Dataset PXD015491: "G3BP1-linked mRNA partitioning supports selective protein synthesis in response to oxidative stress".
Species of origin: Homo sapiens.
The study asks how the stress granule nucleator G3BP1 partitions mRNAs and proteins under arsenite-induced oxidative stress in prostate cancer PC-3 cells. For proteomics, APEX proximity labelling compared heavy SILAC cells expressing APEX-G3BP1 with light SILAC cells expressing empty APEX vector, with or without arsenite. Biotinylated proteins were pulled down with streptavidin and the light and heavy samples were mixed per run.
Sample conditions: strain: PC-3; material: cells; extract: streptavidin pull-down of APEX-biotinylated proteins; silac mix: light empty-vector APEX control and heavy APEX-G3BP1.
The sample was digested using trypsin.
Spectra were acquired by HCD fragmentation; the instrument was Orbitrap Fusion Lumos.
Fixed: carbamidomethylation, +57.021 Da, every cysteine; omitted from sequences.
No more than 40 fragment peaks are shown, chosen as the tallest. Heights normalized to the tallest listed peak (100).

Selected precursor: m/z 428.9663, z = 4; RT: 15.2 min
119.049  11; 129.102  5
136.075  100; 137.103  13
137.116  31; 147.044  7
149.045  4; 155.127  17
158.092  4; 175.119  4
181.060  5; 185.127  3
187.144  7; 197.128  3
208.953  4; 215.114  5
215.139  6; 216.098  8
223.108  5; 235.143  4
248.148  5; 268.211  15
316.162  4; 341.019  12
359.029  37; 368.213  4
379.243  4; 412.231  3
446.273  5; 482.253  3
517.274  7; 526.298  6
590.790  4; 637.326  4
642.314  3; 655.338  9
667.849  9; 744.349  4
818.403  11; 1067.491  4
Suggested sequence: YSQK[+8.0142]EDK[+8.0142]YEEEIK[+8.0142]
Match confidence: 99%
Modifications: a heavy SILAC label on K4, a heavy SILAC label on K7 and a heavy SILAC label on K13
Elemental formula: C56[13C]18H113N11[15N]6O28
Monoisotopic mass: 1711.8367 Da
Source protein: Tropomyosin alpha-3 chain (TPM3, P06753)
Residues: 215-227
Species: Homo sapiens
Stretches of unproven order: Y1-Q3, K4-K7
Interpreted peaks:
155.127	y_1 +K[+8.0142]
268.211	y_2 +I
526.298	y_4 +EE
655.338	y_5 +E
818.403	y_6 +Y
667.849	y_10^2+
137.116	y_1-H2O
379.243	y_3-H2O
637.326	y_5-H2O
590.790	y_9-H2O^2+
223.108	a_2
216.098	int(SQ)
136.075	immonium Y